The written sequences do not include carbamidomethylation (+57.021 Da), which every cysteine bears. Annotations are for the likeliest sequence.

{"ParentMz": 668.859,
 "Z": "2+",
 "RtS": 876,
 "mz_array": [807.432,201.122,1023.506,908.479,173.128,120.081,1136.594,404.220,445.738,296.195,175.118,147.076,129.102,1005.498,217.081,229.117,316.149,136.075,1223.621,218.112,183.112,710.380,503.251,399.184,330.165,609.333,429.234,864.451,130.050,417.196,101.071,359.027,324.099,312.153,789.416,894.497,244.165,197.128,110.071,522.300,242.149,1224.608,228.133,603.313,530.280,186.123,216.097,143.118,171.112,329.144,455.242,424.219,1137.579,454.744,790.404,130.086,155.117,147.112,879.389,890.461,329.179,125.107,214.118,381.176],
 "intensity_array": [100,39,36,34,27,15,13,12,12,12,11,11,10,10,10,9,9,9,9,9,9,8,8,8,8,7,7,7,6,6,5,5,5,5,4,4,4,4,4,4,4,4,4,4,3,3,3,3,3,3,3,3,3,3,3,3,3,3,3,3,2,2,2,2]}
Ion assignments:
| m/z | ion |
|---|---|
| 175.12 | y1+ +R |
| 522.30 | y4+ +TFV |
| 609.33 | y5+ +S |
| 710.38 | y6+ +T |
| 807.43 | y7+ +P |
| 404.22 | y7++ |
| 908.48 | y8+ +T |
| 454.74 | y8++ |
| 1023.51 | y9+ +D |
| 1136.59 | y10+ +L |
| 1223.62 | y11+ +S |
| 201.12 | b2+ +LS |
| 429.23 | b4+ +LD |
| 530.28 | b5+ +T |
| 789.42 | y7-H2O+ |
| 790.40 | y7-NH3+ |
| 890.46 | y8-H2O+ |
| 445.74 | y8-H2O++ |
| 1005.50 | y9-H2O+ |
| 503.25 | y9-H2O++ |
| 603.31 | y11-H2O++ |
| 183.11 | b2-H2O+ |
| 296.20 | b3-H2O+ |
| 173.13 | a2+ |
| 217.08 | DT internal |
| 229.12 | LD internal |
| 312.15 | LDT-H2O internal |
| 316.15 | SLD internal |
| 330.17 | LDT internal |
| 417.20 | SLDT internal |
| 120.08 | immonium F |
| 455.24 | y8++ M+1 |
Proposed peptides:
  LSLDTPTSTFVR | secure, 99%
Formula: C59H97N15O20
Calculated monoisotopic mass: 1335.7034 Da
Explained intensity: 75%
Organism: Dictyostelium discoideum
Measured neutral mass: 1335.703 Da

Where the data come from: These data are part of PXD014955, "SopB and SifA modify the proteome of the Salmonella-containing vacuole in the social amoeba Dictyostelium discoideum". The study covers Dictyostelium discoideum and Salmonella enterica subsp. enterica serovar Typhimurium str. 14028S. Sample details: fraction: gel slice 5. Peptides were generated by digestion with trypsin. The spectra come from Q Exactive, and fragmentation was by HCD.